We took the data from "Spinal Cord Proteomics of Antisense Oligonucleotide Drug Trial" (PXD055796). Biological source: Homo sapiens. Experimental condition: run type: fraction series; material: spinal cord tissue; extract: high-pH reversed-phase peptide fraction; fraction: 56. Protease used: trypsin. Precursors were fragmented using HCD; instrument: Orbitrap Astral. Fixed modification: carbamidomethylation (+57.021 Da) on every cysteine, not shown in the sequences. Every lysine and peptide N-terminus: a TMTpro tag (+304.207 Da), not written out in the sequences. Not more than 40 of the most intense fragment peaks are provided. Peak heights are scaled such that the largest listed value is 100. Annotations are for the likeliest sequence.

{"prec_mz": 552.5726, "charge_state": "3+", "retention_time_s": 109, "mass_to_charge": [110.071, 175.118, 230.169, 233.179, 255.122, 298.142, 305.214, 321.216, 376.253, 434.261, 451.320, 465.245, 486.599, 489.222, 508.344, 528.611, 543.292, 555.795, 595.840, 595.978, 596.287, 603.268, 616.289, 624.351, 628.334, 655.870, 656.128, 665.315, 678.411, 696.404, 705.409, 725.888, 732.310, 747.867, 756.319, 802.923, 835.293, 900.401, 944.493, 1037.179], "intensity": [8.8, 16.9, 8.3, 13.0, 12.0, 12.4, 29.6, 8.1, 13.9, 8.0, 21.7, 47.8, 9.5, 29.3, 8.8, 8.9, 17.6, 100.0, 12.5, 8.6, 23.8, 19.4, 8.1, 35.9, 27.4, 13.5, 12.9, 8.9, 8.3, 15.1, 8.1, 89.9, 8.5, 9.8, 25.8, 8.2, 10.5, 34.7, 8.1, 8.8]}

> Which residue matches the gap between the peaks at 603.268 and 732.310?
The residue matching the gap of 129.042 is glutamate (E), residue mass 129.043.

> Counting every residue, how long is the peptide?
11 residues in total.

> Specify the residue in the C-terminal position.
That is arginine (R).

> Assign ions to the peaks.
175.118: y1 | 489.222: y4 | 603.268: y5 | 732.310: y6 | 900.401: y8 | 465.245: b1 | 596.287: b2 | 756.319: b3 | 298.142: internal-PAE | 305.214: whole tag

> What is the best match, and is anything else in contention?
CMCPAENPGCR
Chance of being right: 0.99

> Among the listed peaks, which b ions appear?
b1, b2 and b3.

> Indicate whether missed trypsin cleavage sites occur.
Zero.

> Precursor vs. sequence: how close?
The computed m/z is 552.5742; the error is therefore -3.0 ppm.

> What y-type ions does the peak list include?
y1, y4, y5, y6 and y8.